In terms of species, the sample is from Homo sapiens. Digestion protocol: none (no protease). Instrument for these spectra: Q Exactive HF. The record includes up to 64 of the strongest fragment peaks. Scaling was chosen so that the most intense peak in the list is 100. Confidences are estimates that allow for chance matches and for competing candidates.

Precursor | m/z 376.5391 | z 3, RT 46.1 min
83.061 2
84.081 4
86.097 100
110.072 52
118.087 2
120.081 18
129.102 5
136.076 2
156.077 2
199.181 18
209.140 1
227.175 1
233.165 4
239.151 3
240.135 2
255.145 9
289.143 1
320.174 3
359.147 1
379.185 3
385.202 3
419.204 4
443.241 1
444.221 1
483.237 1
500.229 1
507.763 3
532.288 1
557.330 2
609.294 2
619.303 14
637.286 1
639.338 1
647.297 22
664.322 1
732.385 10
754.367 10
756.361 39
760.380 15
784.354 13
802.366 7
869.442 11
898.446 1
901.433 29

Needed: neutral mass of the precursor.
Mass (neutral) 1126.595 Da, computed as (m/z − 1.00728) × 3.

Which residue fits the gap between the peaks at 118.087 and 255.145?
The spacing comes out at 137.058. That corresponds to histidine (H), residue mass 137.059.

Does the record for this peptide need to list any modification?
No reportable modification.

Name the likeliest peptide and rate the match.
{"LLFDRPMHV": "almost certain, 99%"}

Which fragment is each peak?
Imm-L/I = 86.097 | Imm-H = 110.072 | y1 = 118.087 | Imm-F = 120.081 | a2 = 199.181 | b2 = 227.175 | y2 = 255.145 | y5++ = 320.174 | internal-RPM = 385.202 | internal-FDR = 419.204 | y4 = 483.237 | internal-DRPM = 500.229 | y8++ = 507.763 | internal-LFDR = 532.288 | y5 = 639.338 | y6 = 754.367 | y7 = 901.433

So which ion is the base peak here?
The peak at m/z 86.097 comes from Imm-L/I, that is, the immonium ion of leucine or isoleucine.

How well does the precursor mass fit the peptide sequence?
Taking 376.5392 as the calculated m/z, the error equals -0.2 ppm.